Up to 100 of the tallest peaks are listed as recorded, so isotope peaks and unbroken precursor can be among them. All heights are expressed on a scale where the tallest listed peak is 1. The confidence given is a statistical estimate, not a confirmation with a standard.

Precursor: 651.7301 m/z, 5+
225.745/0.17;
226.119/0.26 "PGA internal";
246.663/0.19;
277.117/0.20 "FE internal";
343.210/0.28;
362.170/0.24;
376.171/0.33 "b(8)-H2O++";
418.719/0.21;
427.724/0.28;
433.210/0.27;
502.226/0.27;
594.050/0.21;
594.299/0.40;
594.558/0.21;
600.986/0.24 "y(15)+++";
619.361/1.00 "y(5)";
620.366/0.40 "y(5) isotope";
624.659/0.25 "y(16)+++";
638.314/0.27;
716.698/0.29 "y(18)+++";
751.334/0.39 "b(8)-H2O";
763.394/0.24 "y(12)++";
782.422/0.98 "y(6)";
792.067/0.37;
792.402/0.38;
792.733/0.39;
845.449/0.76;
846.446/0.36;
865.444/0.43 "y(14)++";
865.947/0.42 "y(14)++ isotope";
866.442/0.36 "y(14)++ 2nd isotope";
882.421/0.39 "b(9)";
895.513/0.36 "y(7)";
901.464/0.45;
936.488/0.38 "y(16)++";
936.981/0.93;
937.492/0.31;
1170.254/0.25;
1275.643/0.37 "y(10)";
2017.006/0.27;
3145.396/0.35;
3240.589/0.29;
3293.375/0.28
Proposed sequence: SGTIGSHELPGAFEAAGFHLNEHLYSMIIR
Estimated confidence: fairly confident, 90%
Modifications: none; Theoretical neutral mass: 3253.5979 Da; Share of listed intensity explained: 47%; Bond coverage: 10 of 29; Protein's organism: Mus musculus; Measured neutral mass: 3253.614 Da; Order taken from the database: S1-L9, P10-A12, F13-E14, G17-F18, H19-L20, N21-H23, S26-R30

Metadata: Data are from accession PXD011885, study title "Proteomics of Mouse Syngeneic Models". organism=Mus musculus. Experimental condition: strain: LLCsr; tumor type: lung cancer; extract: membrane-enriched fraction. Digestion: trypsin. Recorded with HCD fragmentation (instrument: Q Exactive).